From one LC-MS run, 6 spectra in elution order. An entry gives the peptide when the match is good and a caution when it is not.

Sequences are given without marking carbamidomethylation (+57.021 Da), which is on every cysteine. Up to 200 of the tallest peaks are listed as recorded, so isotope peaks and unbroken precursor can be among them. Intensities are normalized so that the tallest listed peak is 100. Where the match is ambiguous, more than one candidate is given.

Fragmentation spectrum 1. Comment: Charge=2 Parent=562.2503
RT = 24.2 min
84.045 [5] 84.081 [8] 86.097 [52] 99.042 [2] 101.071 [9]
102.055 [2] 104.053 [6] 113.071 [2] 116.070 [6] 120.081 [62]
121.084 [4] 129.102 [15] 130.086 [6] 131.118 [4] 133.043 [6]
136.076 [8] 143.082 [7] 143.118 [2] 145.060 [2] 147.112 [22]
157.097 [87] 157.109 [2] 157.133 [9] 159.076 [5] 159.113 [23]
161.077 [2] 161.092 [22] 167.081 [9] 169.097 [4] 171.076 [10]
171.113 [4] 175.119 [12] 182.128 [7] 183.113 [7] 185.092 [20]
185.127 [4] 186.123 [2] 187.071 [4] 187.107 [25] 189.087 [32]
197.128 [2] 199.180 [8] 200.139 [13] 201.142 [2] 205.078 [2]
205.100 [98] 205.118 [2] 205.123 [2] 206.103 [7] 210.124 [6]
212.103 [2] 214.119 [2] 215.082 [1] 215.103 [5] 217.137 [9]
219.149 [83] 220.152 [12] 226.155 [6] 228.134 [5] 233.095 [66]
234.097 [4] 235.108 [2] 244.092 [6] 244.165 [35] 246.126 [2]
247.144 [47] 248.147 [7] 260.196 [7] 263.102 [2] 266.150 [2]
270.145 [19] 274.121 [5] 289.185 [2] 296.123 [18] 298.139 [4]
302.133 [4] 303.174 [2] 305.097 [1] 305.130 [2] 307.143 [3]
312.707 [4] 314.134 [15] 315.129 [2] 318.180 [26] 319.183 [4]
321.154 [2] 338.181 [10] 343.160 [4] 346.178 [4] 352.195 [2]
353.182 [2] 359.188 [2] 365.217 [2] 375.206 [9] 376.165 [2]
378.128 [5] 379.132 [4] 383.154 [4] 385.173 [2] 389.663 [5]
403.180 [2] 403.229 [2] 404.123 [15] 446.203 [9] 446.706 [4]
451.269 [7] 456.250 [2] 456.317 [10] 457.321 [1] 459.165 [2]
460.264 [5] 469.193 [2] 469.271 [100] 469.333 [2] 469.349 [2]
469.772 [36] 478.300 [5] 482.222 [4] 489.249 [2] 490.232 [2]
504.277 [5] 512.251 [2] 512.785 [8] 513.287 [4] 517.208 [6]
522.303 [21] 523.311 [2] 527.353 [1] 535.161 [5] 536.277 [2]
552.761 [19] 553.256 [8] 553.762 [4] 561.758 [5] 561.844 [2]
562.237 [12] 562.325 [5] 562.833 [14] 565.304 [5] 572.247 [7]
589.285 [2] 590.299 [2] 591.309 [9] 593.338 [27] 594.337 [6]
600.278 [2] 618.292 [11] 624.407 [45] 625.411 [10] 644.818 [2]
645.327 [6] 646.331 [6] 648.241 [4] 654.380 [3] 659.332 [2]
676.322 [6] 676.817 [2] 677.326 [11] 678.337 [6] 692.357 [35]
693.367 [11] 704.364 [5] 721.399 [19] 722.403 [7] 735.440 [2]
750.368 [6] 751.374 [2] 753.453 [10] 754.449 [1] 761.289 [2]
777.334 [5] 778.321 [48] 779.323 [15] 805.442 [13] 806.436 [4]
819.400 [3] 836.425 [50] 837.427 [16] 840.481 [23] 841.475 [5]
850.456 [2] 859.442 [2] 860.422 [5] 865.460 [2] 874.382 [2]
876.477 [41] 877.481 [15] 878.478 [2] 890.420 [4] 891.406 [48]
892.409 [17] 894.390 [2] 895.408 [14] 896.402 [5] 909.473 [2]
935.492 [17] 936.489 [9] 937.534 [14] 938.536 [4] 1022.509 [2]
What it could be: {"TMICQN(deam)MPK": "tentative", "TMICQ(deam)NMPK": "tentative"}
Same sequence; the site is what is uncertain.
Source protein: Uncharacterized protein (PSYICH_LOCUS2493, A0A9P0CHA6)
Peaks accounted for, assuming the first: 84.05 = imm(Q-17) | 84.08 = imm(K-17) | 86.10 = imm(L/I) | 101.07 = imm(Q) | 104.05 = imm(M) | 129.10 = y1-18 | 130.09 = y1-17 | 133.04 = imm(C(cam)) | 147.11 = y1 | 205.10 = a2 | 206.10 = a2 M+1 | 215.08 = b2-18 | 226.16 = y2-18 | 233.10 = b2 | 234.10 = b2 M+1 | 244.17 = y2 | 318.18 = a3 | 319.18 = a3 M+1 | 346.18 = b3 | 375.21 = y3 | 389.66 = y6^2 | 404.12 = int CQN(deam) | 446.20 = y7^2 | 446.71 = y7^2 M+1 | 490.23 = y4 | 517.21 = int ICQN(deam) | 535.16 = int CQN(deam)M | 618.29 = y5 | 761.29 = y6-17 | 778.32 = y6 | 779.32 = y6 M+1 | 874.38 = y7-17 | 891.41 = y7 | 892.41 = y7 M+1

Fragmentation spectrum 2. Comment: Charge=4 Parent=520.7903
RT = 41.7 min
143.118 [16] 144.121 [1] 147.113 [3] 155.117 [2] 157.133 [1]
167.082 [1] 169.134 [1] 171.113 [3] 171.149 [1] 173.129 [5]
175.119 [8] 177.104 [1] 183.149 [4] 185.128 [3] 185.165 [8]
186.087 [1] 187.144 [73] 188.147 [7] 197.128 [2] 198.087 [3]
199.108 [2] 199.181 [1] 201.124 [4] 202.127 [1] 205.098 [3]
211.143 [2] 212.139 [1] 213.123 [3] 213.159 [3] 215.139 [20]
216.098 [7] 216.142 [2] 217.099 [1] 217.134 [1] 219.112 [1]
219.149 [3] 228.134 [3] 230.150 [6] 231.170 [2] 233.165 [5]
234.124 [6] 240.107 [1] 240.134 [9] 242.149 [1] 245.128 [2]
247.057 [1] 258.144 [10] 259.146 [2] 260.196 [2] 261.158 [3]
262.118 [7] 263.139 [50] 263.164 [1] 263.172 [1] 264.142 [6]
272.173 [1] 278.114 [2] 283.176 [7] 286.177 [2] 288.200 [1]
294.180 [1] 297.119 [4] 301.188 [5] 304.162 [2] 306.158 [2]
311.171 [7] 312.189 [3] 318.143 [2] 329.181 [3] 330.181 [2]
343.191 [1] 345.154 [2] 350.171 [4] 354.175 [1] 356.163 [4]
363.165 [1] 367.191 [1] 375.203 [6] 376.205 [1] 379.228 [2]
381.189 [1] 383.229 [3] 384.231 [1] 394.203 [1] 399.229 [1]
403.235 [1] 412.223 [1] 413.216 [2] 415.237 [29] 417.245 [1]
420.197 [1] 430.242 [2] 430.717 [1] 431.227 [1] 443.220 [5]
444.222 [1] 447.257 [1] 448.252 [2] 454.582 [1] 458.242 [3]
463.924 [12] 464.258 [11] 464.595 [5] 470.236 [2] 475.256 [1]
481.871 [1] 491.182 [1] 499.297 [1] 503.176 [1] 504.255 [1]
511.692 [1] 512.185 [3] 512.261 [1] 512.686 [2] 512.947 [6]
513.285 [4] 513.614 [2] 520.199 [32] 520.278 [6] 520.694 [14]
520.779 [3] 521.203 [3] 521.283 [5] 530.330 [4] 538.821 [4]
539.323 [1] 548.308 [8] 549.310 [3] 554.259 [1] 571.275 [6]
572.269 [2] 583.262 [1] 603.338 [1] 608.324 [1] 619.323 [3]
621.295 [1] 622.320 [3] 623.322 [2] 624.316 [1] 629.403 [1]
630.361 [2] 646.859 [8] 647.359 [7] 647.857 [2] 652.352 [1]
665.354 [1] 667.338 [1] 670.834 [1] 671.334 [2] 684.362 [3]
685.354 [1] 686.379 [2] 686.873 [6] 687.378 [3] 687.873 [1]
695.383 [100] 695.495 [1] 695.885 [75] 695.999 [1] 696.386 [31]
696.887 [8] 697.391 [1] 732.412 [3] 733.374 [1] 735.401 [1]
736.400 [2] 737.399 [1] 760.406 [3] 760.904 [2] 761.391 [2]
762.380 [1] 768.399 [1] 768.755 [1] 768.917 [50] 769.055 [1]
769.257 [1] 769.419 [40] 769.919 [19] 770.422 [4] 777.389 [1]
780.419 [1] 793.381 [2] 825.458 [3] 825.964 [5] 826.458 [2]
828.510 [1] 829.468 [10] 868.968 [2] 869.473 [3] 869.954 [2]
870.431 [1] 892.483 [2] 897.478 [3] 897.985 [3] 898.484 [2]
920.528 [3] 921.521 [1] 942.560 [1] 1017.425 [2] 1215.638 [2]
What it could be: {"TLAGSIFPSERPGHVLLER selected as M+1": "confident"}
Formula: C93H151N27O27 | Calculated mass: 2078.1273 Da | Source protein: aldehyde dehydrogenase (NAD(+)) (PSYICH_LOCUS6667, A0A9P0CUI6)
Peaks accounted for: 157.13 = int LA-28 | 173.13 = int SI-28 | 175.12 = y1 | 185.13 = int LA | 185.17 = int VL-28 | 187.14 = a2 | 188.15 = a2 M+1 | 197.13 = b2-18 | 198.09 = int AGS-18 | 201.12 = int SI | 202.13 = int SI M+1 | 213.16 = int VL | 215.14 = b2 | 216.10 = int AGS | 216.14 = b2 M+1 | 217.10 = int AGS M+1 | 217.13 = int FP-28 | 233.17 = int IF-28 | 240.13 = int GSI-18 | 242.15 = int LAG | 245.13 = int FP | 258.14 = int GSI | 259.15 = int GSI M+1 | 261.16 = int IF | 286.18 = b3 | 304.16 = y2 | 329.18 = int LAGS | 399.23 = y3-18 | 403.24 = y7-18^2 | 412.22 = b5-18 | 417.25 = y3 | 463.92 = y12^3 | 464.26 = y12^3 M+1 | 464.60 = y12^3 M+2 | 470.24 = int PSER | 512.95 = y13^3 | 513.29 = y13^3 M+1 | 530.33 = y4 | 538.82 = y9^2 | 539.32 = y9^2 M+1 | 603.34 = y10^2 | 629.40 = y5 | 646.86 = y11^2 | 647.36 = y11^2 M+1 | 647.86 = y11^2 M+2 | 686.38 = y12-18^2 | 686.87 = y12-17^2 | 687.38 = y12-17^2 M+1 | 695.38 = y12^2 | 695.89 = y12^2 M+1 | 696.39 = y12^2 M+2 | 696.89 = y12^2 M+3 | 760.41 = y13-17^2 | 760.90 = y13-17^2 M+1 | 768.92 = y13^2 | 769.42 = y13^2 M+1 | 769.92 = y13^2 M+2 | 770.42 = y13^2 M+3 | 825.46 = y14^2 | 825.96 = y14^2 M+1 | 868.97 = y15^2 | 869.47 = y15^2 M+1 | 897.48 = y16^2 | 897.99 = y16^2 M+1 | 898.48 = y16^2 M+2 | 920.53 = y8

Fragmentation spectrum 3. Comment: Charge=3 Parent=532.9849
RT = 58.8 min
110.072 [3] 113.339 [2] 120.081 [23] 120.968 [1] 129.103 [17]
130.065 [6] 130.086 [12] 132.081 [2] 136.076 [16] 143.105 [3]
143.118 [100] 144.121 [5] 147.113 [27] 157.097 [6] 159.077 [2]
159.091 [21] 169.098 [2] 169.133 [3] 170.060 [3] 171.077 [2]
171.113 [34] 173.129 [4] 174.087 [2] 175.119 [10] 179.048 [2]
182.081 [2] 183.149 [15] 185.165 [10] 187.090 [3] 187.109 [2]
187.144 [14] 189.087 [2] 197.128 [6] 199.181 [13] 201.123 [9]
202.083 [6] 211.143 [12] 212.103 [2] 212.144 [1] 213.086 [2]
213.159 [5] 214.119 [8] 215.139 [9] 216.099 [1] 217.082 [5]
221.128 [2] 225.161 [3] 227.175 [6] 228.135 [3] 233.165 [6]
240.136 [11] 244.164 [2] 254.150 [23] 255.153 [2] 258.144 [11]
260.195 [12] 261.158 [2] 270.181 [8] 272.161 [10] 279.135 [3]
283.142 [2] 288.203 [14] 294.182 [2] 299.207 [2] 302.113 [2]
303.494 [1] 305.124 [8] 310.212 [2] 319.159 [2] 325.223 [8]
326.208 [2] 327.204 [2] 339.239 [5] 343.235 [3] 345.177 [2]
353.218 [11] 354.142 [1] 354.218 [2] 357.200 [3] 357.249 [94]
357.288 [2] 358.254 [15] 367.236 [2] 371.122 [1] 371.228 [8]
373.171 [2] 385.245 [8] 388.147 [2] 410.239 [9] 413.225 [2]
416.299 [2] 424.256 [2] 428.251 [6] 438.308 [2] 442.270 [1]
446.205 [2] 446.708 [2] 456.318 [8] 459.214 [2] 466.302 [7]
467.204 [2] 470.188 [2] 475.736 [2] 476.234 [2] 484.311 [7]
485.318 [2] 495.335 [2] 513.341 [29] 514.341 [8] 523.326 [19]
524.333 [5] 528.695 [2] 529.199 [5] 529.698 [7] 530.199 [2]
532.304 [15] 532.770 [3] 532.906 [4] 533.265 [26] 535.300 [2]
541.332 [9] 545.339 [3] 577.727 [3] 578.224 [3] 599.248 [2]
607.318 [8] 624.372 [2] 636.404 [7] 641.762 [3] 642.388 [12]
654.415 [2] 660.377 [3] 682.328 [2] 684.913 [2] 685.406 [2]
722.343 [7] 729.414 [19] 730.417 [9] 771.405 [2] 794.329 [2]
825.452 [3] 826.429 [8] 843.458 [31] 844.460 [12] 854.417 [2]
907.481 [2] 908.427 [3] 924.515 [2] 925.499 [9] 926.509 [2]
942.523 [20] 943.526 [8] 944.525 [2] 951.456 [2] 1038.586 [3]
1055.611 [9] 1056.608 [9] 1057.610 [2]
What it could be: {"GIVGTIIVNSEGVPIK selected as M+1": "confident"}
Formula: C72H126N18O22 | Calculated mass: 1594.9294 Da | Source protein: Dynein light chain roadblock (PSYICH_LOCUS14876, A0A9P0D5G8)
Peaks accounted for: 129.10 = y1-18 | 130.09 = y1-17 | 143.12 = a2 | 144.12 = a2 M+1 | 147.11 = y1 | 157.10 = int VG | 159.08 = int GT | 169.13 = int VP-28 | 171.11 = b2 | 174.09 = int NS-28 | 183.15 = int PI-28 | 185.17 = int IV-28 | 187.14 = int TI-28 | 189.09 = int SE-28 | 197.13 = int VP | 199.18 = int II-28 | 202.08 = int NS | 211.14 = int PI | 212.14 = int PI M+1 | 213.16 = int IV | 214.12 = int VN | 215.14 = int TI | 217.08 = int SE | 227.18 = int II | 240.14 = int VGT-18 | 254.15 = int GVP | 255.15 = int GVP M+1 | 258.14 = int VGT | 260.20 = y2 | 270.18 = b3 | 272.16 = int GTI | 299.21 = a4 | 310.21 = int VPI | 327.20 = b4 | 339.24 = y3-18 | 357.25 = y3 | 358.25 = y3 M+1 | 367.24 = int GVPI | 371.23 = int IVGT | 373.17 = int SEGV | 385.25 = int GTII | 388.15 = int NSEG | 410.24 = b5-18 | 413.23 = y8-18^2 | 428.25 = b5 | 438.31 = y4-18 | 456.32 = y4 | 513.34 = y5 | 514.34 = y5 M+1 | 523.33 = b6-18 | 524.33 = b6-18 M+1 | 541.33 = b6 | 624.37 = y6-18 | 636.40 = b7-18 | 642.39 = y6 | 654.42 = b7 | 729.41 = y7 | 730.42 = y7 M+1 | 825.45 = y8-18 | 826.43 = y8-17 | 843.46 = y8 | 844.46 = y8 M+1 | 924.52 = y9-18 | 925.50 = y9-17 | 926.51 = y9-17 M+1 | 942.52 = y9 | 943.53 = y9 M+1 | 944.53 = y9 M+2 | 1038.59 = y10-17 | 1055.61 = y10 | 1056.61 = y10 M+1 | 1057.61 = y10 M+2

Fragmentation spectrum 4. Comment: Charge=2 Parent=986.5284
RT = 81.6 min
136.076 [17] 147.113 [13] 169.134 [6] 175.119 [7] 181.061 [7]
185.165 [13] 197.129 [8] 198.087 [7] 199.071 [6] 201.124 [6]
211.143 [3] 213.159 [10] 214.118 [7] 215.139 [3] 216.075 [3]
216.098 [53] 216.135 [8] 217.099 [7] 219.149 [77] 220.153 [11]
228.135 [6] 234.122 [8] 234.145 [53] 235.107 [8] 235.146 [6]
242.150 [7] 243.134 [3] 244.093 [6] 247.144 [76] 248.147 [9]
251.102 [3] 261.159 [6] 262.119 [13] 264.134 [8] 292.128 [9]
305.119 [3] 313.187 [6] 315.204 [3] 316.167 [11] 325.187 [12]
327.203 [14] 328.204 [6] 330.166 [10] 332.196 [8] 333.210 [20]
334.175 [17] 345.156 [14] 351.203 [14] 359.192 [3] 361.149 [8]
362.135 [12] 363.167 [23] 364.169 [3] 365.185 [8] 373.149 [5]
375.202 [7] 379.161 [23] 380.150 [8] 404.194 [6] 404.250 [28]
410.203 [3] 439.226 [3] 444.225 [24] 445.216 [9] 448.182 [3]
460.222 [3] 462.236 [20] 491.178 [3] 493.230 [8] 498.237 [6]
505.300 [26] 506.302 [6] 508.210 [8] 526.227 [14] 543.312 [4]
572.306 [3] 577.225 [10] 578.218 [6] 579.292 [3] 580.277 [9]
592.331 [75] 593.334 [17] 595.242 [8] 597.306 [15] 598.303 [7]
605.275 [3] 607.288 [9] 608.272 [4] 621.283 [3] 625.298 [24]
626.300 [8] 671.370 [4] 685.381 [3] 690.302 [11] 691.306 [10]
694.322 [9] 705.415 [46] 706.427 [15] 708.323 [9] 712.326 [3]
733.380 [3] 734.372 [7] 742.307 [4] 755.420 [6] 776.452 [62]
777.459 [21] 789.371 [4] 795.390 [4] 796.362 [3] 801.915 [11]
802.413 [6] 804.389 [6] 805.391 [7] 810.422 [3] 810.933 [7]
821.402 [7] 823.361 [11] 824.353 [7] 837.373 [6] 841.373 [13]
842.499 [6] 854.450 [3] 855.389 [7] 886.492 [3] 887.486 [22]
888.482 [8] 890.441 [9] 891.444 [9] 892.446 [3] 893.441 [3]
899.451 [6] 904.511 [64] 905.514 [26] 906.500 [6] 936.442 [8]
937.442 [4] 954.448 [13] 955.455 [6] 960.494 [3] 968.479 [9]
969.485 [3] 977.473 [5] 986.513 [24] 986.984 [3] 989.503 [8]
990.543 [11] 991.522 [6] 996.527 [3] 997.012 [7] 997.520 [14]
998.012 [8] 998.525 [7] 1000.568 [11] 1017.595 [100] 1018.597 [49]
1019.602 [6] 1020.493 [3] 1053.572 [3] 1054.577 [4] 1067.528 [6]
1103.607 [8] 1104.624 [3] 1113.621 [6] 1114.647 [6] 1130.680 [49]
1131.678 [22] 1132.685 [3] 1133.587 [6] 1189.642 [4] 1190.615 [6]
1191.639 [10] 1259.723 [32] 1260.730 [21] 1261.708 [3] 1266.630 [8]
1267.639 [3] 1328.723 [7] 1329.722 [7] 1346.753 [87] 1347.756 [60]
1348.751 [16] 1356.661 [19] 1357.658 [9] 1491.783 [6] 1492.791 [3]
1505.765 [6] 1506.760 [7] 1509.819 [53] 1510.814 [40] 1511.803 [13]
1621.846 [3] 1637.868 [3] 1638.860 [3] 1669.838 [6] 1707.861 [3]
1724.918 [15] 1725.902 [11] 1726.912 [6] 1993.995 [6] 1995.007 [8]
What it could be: {"VFSQYSEILQALSTAVSK selected as M+1": "confident"}
Formula: C89H143N21O29 | Calculated mass: 1970.0361 Da | Source protein: Importin N-terminal domain-containing protein (PSYICH_LOCUS9995, A0A9P0GE21)
Peaks accounted for: 136.08 = imm(Y) | 147.11 = y1 | 198.09 = int SQ-18 | 201.12 = int LS | 215.14 = int EI-28 | 216.10 = int SQ | 216.14 = y2-18 | 217.10 = int FS-18 | 219.15 = a2 | 220.15 = a2 M+1 | 234.15 = y2 | 235.11 = int FS | 235.15 = y2 M+1 | 242.15 = int LQ | 243.13 = int EI | 247.14 = b2 | 248.15 = b2 M+1 | 251.10 = int YS | 264.13 = int QY-28 | 292.13 = int QY | 313.19 = int LQA | 315.20 = y3-18 | 316.17 = b3-18 | 330.17 = int SEI | 333.21 = y3 | 334.18 = b3 | 345.16 = int FSQ-18 | 359.19 = int STAV | 361.15 = int SQY-18 | 363.17 = int FSQ | 364.17 = int FSQ M+1 | 379.16 = int SQY | 404.25 = y4 | 444.23 = b4-18 | 462.24 = b4 | 493.23 = int YSEI | 505.30 = y5 | 506.30 = y5 M+1 | 526.23 = int FSQY | 592.33 = y6 | 593.33 = y6 M+1 | 597.31 = a5 | 598.30 = a5 M+1 | 607.29 = b5-18 | 608.27 = b5-17 | 625.30 = b5 | 626.30 = b5 M+1 | 694.32 = b6-18 | 705.42 = y7 | 712.33 = b6 | 755.42 = y14^2 | 776.45 = y8 | 777.46 = y8 M+1 | 810.93 = y15-17^2 | 823.36 = b7-18 | 824.35 = b7-17 | 841.37 = b7 | 854.45 = y16-17^2 | 886.49 = y9-18 | 887.49 = y9-17 | 888.48 = y9-17 M+1 | 904.51 = y9 | 905.51 = y9 M+1 | 936.44 = b8-18 | 937.44 = b8-18 M+1 | 1000.57 = y10-17 | 1017.60 = y10 | 1018.60 = y10 M+1 | 1019.60 = y10 M+2 | 1130.68 = y11 | 1131.68 = y11 M+1 | 1132.69 = y11 M+2 | 1259.72 = y12 | 1260.73 = y12 M+1 | 1266.63 = b11 | 1267.64 = b11 M+1 | 1346.75 = y13 | 1347.76 = y13 M+1 | 1348.75 = y13 M+2 | 1509.82 = y14 | 1510.81 = y14 M+1 | 1637.87 = y15 | 1638.86 = y15 M+1 | 1724.92 = y16

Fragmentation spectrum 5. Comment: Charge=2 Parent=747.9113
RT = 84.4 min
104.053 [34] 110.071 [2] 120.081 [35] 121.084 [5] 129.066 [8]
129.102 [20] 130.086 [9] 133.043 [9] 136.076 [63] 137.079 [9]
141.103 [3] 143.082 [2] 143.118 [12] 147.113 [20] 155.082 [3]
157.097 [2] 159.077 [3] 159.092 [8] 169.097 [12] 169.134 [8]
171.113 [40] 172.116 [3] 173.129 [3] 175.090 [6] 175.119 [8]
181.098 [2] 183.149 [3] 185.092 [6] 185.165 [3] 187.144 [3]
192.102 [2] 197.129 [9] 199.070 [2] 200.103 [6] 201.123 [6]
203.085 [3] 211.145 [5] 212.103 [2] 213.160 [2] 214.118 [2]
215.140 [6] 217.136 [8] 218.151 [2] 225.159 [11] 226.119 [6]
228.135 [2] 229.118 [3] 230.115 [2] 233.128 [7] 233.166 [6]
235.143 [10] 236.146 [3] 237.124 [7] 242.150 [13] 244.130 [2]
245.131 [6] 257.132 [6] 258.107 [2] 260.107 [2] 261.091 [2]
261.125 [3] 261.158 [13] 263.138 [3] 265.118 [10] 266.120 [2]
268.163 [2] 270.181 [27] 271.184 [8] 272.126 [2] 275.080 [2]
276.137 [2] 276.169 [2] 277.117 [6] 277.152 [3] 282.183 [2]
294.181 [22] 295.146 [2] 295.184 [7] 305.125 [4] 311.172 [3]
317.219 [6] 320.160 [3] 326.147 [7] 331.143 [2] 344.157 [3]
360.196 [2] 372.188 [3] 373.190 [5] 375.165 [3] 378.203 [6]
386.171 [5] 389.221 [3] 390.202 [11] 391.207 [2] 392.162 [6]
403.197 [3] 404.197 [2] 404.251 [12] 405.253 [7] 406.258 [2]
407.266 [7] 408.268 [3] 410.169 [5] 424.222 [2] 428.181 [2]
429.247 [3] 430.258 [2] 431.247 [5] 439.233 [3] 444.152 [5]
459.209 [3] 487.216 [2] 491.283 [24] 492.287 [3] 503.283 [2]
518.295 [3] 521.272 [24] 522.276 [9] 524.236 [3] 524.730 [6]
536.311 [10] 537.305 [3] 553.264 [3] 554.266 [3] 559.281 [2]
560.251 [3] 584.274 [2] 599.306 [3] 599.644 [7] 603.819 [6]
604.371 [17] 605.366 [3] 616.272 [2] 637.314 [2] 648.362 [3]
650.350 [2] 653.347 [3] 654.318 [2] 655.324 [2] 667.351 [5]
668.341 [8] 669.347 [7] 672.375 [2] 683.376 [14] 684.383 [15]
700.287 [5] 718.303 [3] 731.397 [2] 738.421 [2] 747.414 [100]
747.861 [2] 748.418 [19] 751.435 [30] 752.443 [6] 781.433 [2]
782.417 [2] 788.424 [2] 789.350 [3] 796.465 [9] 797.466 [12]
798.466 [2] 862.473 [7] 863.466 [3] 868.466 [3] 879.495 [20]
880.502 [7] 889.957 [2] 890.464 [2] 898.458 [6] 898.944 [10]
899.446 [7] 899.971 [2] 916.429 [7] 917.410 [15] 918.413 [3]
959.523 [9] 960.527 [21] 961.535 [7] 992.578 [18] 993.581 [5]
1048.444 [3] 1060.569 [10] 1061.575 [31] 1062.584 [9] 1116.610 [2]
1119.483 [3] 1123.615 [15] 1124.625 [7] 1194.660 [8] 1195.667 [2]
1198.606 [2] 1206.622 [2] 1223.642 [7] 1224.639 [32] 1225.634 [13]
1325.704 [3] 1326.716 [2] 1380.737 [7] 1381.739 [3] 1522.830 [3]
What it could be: {"LGVYTYLFEIFK selected as M+2": "confident"}
Formula: C76H109N13O18 | Calculated mass: 1491.8014 Da | Source protein: Mitochondrial 2-oxoglutarate/malate carrier protein (PSYICH_LOCUS2028, A0A9P0CAR4)
Peaks accounted for: 120.08 = imm(F) | 121.08 = imm(F) M+1 | 129.10 = y1-18 | 130.09 = y1-17 | 136.08 = imm(Y) | 137.08 = imm(Y) M+1 | 143.12 = a2 | 147.11 = y1 | 171.11 = b2 | 172.12 = b2 M+1 | 270.18 = b3 | 271.18 = b3 M+1 | 276.17 = y2-18 | 277.15 = y2-17 | 294.18 = y2 | 295.18 = y2 M+1 | 320.16 = int GVY | 378.20 = int TYL | 390.20 = int LFE | 391.21 = int LFE M+1 | 407.27 = y3 | 408.27 = y3 M+1 | 410.17 = int YTY-18 | 424.22 = int YLF | 428.18 = int YTY | 503.28 = int LFEI | 518.30 = y4-18 | 536.31 = y4 | 553.26 = int YLFE | 554.27 = int YLFE M+1 | 653.35 = y10-17^2 | 683.38 = y5 | 684.38 = y5 M+1 | 796.47 = y6 | 797.47 = y6 M+1 | 798.47 = y6 M+2 | 959.52 = y7 | 960.53 = y7 M+1 | 961.54 = y7 M+2 | 1060.57 = y8 | 1061.58 = y8 M+1 | 1062.58 = y8 M+2 | 1223.64 = y9 | 1224.64 = y9 M+1 | 1225.63 = y9 M+2

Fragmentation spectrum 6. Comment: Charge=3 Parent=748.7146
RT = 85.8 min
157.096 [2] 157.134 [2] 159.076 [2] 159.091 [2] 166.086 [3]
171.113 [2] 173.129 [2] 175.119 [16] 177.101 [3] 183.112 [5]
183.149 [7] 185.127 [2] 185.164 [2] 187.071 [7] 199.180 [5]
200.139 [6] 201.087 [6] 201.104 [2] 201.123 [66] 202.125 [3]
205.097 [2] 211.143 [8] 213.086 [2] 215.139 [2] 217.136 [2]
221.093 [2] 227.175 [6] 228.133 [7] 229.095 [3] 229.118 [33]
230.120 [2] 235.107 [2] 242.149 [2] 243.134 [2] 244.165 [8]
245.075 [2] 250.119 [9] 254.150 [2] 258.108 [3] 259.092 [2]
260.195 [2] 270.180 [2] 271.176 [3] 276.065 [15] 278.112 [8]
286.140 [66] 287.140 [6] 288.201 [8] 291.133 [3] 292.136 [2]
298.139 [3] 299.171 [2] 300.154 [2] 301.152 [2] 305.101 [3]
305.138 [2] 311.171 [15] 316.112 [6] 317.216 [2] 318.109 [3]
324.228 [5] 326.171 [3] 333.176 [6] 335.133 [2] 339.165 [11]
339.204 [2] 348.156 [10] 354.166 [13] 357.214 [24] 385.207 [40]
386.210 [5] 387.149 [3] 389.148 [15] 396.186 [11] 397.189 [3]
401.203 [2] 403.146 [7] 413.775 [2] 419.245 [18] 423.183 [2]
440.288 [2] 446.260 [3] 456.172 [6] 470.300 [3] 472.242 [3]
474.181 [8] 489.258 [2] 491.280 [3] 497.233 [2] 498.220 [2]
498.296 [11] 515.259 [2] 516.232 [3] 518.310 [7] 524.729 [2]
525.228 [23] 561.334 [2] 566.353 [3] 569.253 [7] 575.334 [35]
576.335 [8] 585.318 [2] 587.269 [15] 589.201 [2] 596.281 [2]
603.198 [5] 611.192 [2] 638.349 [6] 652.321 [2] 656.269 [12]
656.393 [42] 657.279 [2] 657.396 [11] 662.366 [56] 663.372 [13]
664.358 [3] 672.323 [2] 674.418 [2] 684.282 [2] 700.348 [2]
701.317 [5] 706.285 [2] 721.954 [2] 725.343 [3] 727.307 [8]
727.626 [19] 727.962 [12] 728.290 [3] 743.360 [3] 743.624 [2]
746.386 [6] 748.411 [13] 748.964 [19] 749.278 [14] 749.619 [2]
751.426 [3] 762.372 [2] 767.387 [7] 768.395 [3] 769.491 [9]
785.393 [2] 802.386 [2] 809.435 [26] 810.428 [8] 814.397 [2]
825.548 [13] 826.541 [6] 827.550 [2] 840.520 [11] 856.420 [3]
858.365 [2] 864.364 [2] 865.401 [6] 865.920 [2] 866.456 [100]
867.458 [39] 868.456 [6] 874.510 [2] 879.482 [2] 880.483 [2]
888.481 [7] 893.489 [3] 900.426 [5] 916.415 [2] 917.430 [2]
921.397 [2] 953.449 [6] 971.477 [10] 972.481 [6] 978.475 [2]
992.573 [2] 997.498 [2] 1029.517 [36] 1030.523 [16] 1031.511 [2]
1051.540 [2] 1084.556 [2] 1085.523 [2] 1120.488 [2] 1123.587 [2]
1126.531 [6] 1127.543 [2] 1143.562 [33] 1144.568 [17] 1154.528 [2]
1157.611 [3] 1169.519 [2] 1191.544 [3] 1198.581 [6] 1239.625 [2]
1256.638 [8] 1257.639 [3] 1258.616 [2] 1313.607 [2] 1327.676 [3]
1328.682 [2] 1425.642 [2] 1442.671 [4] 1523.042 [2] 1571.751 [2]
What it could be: {"DIGVISAEDALNYGFSGVM(ox)LR selected as M+1": "fairly confident"}
Formula: C98H155N25O33S | Calculated mass: 2242.0940 Da | Source protein: Complex I-49kD (PSYICH_LOCUS192, A0A9P0CHT5)
Peaks accounted for: 175.12 = y1 | 201.12 = a2 | 202.13 = a2 M+1 | 229.12 = b2 | 230.12 = b2 M+1 | 270.18 = int IGV | 271.18 = y2-17 | 286.14 = b3 | 287.14 = b3 M+1 | 288.20 = y2 | 299.17 = int ALN | 300.15 = int DAL | 316.11 = int AED | 335.13 = int NYG | 357.21 = a4 | 385.21 = b4 | 386.21 = b4 M+1 | 387.15 = int AEDA | 401.20 = int ISAE | 403.15 = int SAED | 470.30 = a5 | 498.30 = b5 | 585.32 = b6 | 638.35 = b7-18 | 767.39 = b8-18 | 768.40 = b8-18 M+1 | 785.39 = b8 | 900.43 = b9 | 953.45 = b10-18 | 971.48 = b10 | 972.48 = b10 M+1 | 1084.56 = b11 | 1198.58 = b12

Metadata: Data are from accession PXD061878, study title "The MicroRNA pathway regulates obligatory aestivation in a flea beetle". The sample was obtained from Psylliodes chrysocephalus. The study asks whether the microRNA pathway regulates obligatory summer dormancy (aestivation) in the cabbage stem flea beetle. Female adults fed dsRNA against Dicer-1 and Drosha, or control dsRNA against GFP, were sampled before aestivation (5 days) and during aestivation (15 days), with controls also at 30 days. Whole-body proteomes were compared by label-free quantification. Sample details: material: whole body, adult females (pool of 4). Cleaved with trypsin. Spectra were acquired by HCD fragmentation; the instrument was Q Exactive.